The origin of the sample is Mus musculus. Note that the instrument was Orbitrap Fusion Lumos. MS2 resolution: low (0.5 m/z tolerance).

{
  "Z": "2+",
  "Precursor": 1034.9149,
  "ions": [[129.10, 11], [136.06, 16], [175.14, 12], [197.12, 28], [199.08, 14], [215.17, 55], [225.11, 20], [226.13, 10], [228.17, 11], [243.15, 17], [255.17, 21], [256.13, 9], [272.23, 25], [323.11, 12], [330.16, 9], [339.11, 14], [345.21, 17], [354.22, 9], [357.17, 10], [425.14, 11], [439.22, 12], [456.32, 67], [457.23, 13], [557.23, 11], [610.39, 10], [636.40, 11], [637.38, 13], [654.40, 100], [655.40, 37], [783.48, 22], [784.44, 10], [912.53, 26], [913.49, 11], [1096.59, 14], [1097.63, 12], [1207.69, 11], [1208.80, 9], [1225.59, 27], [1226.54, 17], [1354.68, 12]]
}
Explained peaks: y1 175.14; y2 272.23; y4 456.32; y5 557.23; y6 654.40; y7 783.48; y8 912.53; b2 243.15; y2-NH3 255.17; y4-NH3 439.22; y6-H2O 636.40; y6-NH3 637.38; y10-H3PO4 1096.59; y11-H3PO4 1225.59; y12-H3PO4 1354.68; b2-H2O 225.11; b3-H2O 354.22; a2 215.17; y4+i 457.23; y6+i 655.40; y7+i 784.44; y8+i 913.49; y10-H3PO4+i 1097.63; y11-H3PO4+i 1226.54
Matches:
1. ELESGTEES(+79.97)DEEPTPSPR | high
Mods: phosphorylation on S9
Elemental formula: C80H126N21O41P
Theoretical neutral mass: 2067.8158 Da
Bonds covered: 8 of 17
From protein: Mitogen-activated protein kinase kinase kinase 4 (Map3k4, O08648)
Species: Mus musculus
Precursor neutral mass: 2067.815 Da